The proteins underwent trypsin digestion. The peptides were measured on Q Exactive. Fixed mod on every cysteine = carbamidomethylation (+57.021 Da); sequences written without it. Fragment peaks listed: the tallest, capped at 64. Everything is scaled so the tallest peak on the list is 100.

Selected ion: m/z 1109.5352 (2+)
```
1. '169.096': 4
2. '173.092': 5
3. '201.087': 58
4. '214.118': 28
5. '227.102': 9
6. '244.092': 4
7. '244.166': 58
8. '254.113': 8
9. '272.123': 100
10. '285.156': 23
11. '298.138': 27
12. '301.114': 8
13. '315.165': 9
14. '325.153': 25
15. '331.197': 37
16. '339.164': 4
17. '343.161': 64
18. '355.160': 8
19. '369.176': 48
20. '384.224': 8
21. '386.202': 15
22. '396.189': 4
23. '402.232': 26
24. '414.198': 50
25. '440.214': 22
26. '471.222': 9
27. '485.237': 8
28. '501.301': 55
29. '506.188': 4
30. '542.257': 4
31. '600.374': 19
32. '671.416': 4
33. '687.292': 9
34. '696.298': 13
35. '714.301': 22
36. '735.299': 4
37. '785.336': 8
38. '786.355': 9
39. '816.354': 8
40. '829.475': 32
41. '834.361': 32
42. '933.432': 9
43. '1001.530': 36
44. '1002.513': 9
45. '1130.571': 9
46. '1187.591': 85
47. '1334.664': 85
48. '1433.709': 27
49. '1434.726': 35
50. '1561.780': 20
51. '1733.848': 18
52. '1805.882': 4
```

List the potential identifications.
AEAAAAGDGAVFGEGDSAAVVASPK
Probability: 0.99

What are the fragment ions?
173.092 -> a2+; 201.087 -> b2+; 214.118 -> internal AAA; 244.092 -> internal AGD; 244.166 -> y2+; 254.113 -> b3-H2O+; 272.123 -> b3+; 285.156 -> internal AAAA; 301.114 -> internal AGDG; 315.165 -> a4+; 325.153 -> b4-H2O+; 331.197 -> y3+; 343.161 -> b4+; 384.224 -> y4-H2O+; 386.202 -> a5+; 396.189 -> b5-H2O+; 402.232 -> y4+; 414.198 -> b5+; 485.237 -> b6+; 501.301 -> y5+; 542.257 -> b7+; 600.374 -> y6+; 671.416 -> y7+; 696.298 -> b9-H2O+; 714.301 -> b9+; 785.336 -> b10+; 829.475 -> y9+; 1001.530 -> y11+; 1130.571 -> y12+; 1187.591 -> y13+; 1334.664 -> y14+; 1433.709 -> y15+; 1561.780 -> y17+; 1733.848 -> y19+

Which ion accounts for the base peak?
m/z 272.123 corresponds to b3+, i.e. the first 3 residues (AEA), charge 1+.

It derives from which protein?
ADP,ATP carrier protein 1, chloroplastic (AATP1, Q39002), residues 80 to 104; it is shared, with other genes numbering 2.